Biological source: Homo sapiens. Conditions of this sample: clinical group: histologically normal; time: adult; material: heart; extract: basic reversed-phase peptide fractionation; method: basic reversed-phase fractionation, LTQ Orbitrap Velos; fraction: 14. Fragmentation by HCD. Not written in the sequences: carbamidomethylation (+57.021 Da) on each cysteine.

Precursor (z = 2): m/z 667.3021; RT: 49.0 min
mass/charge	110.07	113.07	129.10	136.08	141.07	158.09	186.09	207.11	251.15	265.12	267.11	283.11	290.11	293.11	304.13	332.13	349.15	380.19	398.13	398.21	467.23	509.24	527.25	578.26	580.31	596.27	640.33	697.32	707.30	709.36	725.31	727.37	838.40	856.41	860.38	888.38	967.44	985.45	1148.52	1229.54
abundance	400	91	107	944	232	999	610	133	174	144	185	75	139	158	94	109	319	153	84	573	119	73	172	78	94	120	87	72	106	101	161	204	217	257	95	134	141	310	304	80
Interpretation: NAYEESLEHLE
Match confidence: near certain
Competing matches: none
Modified residues: none
Elemental formula: C57H84N14O23
Bond coverage: 7 of 10
Neutral mass: 1332.590 Da
Ions assigned: 158.09 a2 | 136.08 immonium Y | 186.09 b2 | 398.21 y3 | 110.07 immonium H | 349.15 b3 | 985.45 y8 | 1148.52 y9 | 856.41 y7 | 838.40 y7-H2O | 727.37 y6 | 267.11 int. EH | 251.15 int. HL | 527.25 y4 | 293.11 int. YE | 380.19 y3-H2O | 265.12 int. YE-CO | 967.44 y8-H2O | 467.23 int. SLEH | 332.13 b3-NH3 | 709.36 y6-H2O | 640.33 y5 | 509.24 y4-H2O